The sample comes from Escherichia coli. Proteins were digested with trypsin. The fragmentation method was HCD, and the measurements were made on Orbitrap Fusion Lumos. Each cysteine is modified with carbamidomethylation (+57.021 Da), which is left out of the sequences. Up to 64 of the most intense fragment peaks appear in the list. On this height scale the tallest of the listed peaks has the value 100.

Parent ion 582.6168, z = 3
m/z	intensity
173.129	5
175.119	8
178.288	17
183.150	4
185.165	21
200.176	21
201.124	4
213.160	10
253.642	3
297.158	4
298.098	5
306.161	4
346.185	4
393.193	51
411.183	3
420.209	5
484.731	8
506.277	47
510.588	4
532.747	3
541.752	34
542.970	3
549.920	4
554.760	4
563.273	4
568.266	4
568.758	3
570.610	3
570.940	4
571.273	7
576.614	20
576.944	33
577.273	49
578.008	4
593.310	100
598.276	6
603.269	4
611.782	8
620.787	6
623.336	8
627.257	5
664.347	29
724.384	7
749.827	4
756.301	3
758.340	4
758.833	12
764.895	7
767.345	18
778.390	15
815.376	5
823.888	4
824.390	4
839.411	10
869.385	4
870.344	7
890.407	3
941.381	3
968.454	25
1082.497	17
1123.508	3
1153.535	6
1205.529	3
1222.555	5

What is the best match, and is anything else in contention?
#1 VICHLTDENASISMR [0.99]

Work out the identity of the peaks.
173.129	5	int(SI-CO)
175.119	8	y_1
178.288	17	none
183.150	4	none
185.165	21	a_2
200.176	21	none
201.124	4	int(SI)
213.160	10	b_2
253.642	3	y_4++
297.158	4	y_5++
298.098	5	int(CH)
306.161	4	y_2
346.185	4	none
393.193	51	y_3
411.183	3	int(ICH)
420.209	5	b_7++
484.731	8	b_8++
506.277	47	y_4
510.588	4	none
532.747	3	b_9-H2O++
541.752	34	b_9++
542.970	3	none
549.920	4	none
554.760	4	none
563.273	4	none
568.266	4	b_10-H2O++
568.758	3	b_10-NH3++
570.610	3	none
570.940	4	none
571.273	7	none
576.614	20	precursor-H2O+++
576.944	33	precursor-NH3+++
577.273	49	b_10++
578.008	4	none
593.310	100	y_5
598.276	6	none
603.269	4	none
611.782	8	b_11-H2O++
620.787	6	b_11++
623.336	8	b_5
627.257	5	none
664.347	29	y_6
724.384	7	b_6
749.827	4	none
756.301	3	none
758.340	4	y_13-H2O++
758.833	12	y_13-NH3++
764.895	7	none
767.345	18	y_13++
778.390	15	y_7
815.376	5	y_14-NH3++
823.888	4	y_14++
824.390	4	y_14++ isotope
839.411	10	b_7
869.385	4	none
870.344	7	none
890.407	3	y_8-NH3
941.381	3	none
968.454	25	b_8
1082.497	17	b_9
1123.508	3	y_10
1153.535	6	b_10
1205.529	3	none
1222.555	5	b_11-H2O

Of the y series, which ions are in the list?
y1, y2, y3, y4, y5, y6, y7, y10, y13 and y14.

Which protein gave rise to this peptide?
DNA-directed RNA polymerase subunit alpha (rpoA, P0A7Z6), residues 129 to 143.

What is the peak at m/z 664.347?
Assignment for m/z 664.347: y_6, i.e. the last 6 residues (ASISMR), charge 1+.